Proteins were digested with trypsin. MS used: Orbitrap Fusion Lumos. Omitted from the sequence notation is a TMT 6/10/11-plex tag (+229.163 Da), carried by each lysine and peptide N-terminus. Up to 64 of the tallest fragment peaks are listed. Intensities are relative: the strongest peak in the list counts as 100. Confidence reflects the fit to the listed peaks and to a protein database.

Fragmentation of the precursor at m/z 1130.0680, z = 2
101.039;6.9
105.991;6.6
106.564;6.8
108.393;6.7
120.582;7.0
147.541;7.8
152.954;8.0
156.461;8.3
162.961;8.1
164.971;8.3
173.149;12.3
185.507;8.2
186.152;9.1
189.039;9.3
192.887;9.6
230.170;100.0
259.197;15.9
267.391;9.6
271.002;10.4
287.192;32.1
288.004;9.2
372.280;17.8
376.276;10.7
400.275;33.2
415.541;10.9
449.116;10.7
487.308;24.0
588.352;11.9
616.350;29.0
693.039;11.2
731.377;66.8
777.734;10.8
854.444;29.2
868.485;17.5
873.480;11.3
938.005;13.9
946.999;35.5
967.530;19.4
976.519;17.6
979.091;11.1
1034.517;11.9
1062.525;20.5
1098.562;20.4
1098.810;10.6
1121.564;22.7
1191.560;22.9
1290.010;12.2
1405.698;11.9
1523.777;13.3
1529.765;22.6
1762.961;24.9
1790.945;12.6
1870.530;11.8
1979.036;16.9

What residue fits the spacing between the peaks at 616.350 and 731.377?
Difference 115.027, in line with aspartate (D) (residue mass 115.027).

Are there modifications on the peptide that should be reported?
No, nothing to report.

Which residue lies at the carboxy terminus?
It is aspartate (D).

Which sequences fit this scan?
GLSEDTTEETLKESFD, probability 0.99

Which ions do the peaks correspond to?
230.170: tag ion
731.377: b5
400.275: b2
287.192: b1
854.444: y5
616.350: b4
1762.961: b12
487.308: b3
1191.560: b9
1121.564: parent-NH3^2+
1062.525: b8
967.530: y6
372.280: a2
1979.036: b14
259.197: a1
588.352: a4
1034.517: a8
1405.698: b11

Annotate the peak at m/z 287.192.
mz=287.192; ion=b1; description=the first residue (G), charge 1+

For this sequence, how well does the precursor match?
The mass error is +0.3 ppm, as the calculated m/z is 1130.0677.